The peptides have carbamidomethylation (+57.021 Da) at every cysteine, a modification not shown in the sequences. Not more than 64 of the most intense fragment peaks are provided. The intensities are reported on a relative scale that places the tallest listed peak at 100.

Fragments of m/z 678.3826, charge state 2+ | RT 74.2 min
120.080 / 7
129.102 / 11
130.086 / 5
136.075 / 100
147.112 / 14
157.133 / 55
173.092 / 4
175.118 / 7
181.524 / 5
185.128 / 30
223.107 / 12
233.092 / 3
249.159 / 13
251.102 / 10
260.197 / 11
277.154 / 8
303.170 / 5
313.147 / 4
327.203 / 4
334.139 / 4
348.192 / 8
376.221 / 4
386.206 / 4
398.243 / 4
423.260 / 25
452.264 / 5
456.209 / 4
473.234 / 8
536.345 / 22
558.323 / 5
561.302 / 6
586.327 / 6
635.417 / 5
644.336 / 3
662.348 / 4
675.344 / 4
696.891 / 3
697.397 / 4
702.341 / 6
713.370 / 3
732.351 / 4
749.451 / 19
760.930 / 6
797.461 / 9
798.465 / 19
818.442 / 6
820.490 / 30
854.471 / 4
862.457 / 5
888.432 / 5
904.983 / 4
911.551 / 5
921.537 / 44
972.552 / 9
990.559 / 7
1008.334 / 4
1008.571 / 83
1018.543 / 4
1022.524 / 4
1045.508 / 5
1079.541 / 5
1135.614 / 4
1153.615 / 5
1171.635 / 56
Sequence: ALYSTANVLYIK [very strong]
Modified residues: none
Elemental formula: C64H102N14O18
Explained intensity: 77%
Backbone bonds with an ion: 10 of 11
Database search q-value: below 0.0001
Source protein: RNA recognition motif-containing protein (TGME49_294710, A0A125YVJ3)
Protein positions: 15-26
Taxon: Toxoplasma gondii
Observed mass: 1354.751 Da
Residues the ladder does not order: A1-L2
Peak labels:
120.080 / 7 unknown
129.102 / 11 y1-H2O
130.086 / 5 y1-NH3
136.075 / 100 Imm-Y
147.112 / 14 y1
157.133 / 55 a2
173.092 / 4 TA internal
175.118 / 7 unknown
181.524 / 5 unknown
185.128 / 30 b2
223.107 / 12 YS-CO internal
233.092 / 3 YS-H2O internal
249.159 / 13 LY-CO internal
251.102 / 10 YS internal
260.197 / 11 y2
277.154 / 8 LY internal
303.170 / 5 unknown
313.147 / 4 unknown
327.203 / 4 NVL internal
334.139 / 4 unknown
348.192 / 8 b3
376.221 / 4 VLY internal
386.206 / 4 TANV internal
398.243 / 4 ANVL internal
423.260 / 25 y3
452.264 / 5 y8-H2O++
456.209 / 4 unknown
473.234 / 8 unknown
536.345 / 22 y4
558.323 / 5 unknown
561.302 / 6 unknown
586.327 / 6 y10++
635.417 / 5 y5
644.336 / 3 unknown
662.348 / 4 unknown
675.344 / 4 unknown
696.891 / 3 unknown
697.397 / 4 unknown
702.341 / 6 unknown
713.370 / 3 unknown
732.351 / 4 unknown
749.451 / 19 y6
760.930 / 6 unknown
797.461 / 9 unknown
798.465 / 19 unknown
818.442 / 6 unknown
820.490 / 30 y7
854.471 / 4 unknown
862.457 / 5 unknown
888.432 / 5 unknown
904.983 / 4 unknown
911.551 / 5 unknown
921.537 / 44 y8
972.552 / 9 unknown
990.559 / 7 y9-H2O
1008.334 / 4 unknown
1008.571 / 83 y9
1018.543 / 4 unknown
1022.524 / 4 unknown
1045.508 / 5 unknown
1079.541 / 5 b10-NH3
1135.614 / 4 unknown
1153.615 / 5 y10-H2O
1171.635 / 56 y10

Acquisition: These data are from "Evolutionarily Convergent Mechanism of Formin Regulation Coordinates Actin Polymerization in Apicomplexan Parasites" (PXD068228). Taxonomy: Toxoplasma gondii ME49. Conditions of this sample: strain: ME49; extract: in-gel tryptic digest. The proteins had been digested by trypsin. Which instrument? Orbitrap Eclipse.